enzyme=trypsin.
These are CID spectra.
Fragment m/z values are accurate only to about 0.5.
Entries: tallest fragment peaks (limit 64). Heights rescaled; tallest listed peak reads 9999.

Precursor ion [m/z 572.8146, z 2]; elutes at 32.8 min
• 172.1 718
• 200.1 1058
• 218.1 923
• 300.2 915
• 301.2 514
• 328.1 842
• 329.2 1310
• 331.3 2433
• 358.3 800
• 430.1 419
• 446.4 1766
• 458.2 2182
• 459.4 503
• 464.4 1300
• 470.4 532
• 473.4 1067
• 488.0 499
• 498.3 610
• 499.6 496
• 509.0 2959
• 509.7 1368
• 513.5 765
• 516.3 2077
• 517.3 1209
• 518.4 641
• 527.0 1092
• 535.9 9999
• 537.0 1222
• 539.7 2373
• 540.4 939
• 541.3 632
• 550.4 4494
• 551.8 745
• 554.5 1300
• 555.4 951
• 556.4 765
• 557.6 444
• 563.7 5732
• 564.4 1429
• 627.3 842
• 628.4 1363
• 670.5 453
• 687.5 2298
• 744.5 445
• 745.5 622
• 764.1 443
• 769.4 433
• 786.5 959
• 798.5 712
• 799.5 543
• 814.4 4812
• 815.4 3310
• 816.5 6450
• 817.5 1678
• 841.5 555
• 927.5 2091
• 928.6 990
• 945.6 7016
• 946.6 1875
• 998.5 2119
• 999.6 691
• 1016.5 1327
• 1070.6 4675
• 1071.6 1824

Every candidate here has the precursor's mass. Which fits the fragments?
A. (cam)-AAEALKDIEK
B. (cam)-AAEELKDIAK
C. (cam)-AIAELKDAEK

B.

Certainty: 85%
What each peak is:
mz,ion
172.1,a(2)
200.1,b(2)
218.1,y(2)
329.2,b(3)
331.3,y(3)
446.4,y(4)
458.2,b(4)
464.4,b(8)^2 or y(8)-H2O^2
473.4,y(8)^2
509.0,y(9)^2
563.7,precursor-H2O^2
670.5,y(6)-NH3
687.5,y(6)
798.5,y(7)-H2O
814.4,b(7)
816.5,y(7)
817.5,y(7) isotope
927.5,b(8)
945.6,y(8)
946.6,y(8) isotope
998.5,b(9)
1016.5,y(9)